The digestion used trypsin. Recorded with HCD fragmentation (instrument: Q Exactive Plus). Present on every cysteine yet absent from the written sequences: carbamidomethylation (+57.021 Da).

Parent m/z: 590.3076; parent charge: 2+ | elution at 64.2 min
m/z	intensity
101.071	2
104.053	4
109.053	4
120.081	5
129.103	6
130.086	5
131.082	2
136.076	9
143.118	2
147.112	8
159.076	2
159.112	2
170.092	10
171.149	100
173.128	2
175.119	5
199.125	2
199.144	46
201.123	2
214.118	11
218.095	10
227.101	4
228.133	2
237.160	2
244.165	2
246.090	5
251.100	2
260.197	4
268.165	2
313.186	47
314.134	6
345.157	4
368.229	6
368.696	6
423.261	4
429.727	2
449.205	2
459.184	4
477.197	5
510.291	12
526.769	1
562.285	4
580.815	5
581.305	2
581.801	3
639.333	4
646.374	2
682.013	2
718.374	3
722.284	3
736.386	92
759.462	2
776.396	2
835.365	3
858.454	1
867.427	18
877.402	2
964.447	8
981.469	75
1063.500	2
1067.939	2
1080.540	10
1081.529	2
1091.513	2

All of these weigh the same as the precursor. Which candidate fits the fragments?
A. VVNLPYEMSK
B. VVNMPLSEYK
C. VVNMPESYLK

Option: C; peptide: VVNMPESYLK.

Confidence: 99%
Marked peaks: 147.11 y1, 260.20 y2, 423.26 y3, 510.29 y4, 639.33 y5, 736.39 y6, 368.70 y6++, 867.43 y7, 981.47 y8, 1080.54 y9, 199.14 b2, 313.19 b3, 129.10 y1-H2O, 130.09 y1-NH3, 718.37 y6-H2O, 964.45 y8-NH3, 171.15 a2, 581.31 precursor-H2O++, 214.12 internal-VN, 218.10 internal-NM-CO, 227.10 internal-PE, 246.09 internal-NM, 251.10 internal-SY, 314.13 internal-PES, 345.16 internal-VNM, 477.20 internal-PESY, 104.05 imm(M), 136.08 imm(Y)